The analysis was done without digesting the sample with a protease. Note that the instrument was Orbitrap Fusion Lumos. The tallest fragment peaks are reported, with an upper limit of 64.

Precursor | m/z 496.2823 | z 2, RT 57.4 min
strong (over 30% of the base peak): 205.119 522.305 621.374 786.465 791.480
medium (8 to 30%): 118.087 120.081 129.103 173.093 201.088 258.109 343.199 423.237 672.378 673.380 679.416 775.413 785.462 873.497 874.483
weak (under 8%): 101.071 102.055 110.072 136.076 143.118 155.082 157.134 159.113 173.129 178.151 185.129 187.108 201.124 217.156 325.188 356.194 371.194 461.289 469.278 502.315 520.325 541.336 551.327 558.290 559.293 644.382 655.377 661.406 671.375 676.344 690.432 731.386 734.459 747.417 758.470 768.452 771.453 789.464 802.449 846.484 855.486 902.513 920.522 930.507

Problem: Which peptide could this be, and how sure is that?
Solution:
1) AEGIVVFRT (confidence 99%)

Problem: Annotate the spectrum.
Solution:
y1-H2O 102.06
F immonium 120.08
a2 173.09
b2 201.09
b3 258.11
a4 343.20
b4 371.19
y3 423.24
int(VVFR) 502.32
y4 522.31
y5 621.37
y6 734.46
y7 791.48
y8-H2O 902.51
y8 920.52

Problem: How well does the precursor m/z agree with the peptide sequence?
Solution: Taking 496.2822 as the calculated m/z, the error equals +0.2 ppm.

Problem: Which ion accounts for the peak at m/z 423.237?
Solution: You are looking at y3 at m/z 423.237, which corresponds to the last 3 residues (FRT), charge 1+.

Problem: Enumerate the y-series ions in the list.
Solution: y3, y4, y5, y6, y7 and y8.

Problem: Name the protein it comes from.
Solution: Unconventional myosin-X (MYO10, Q9HD67), residues 28 to 36.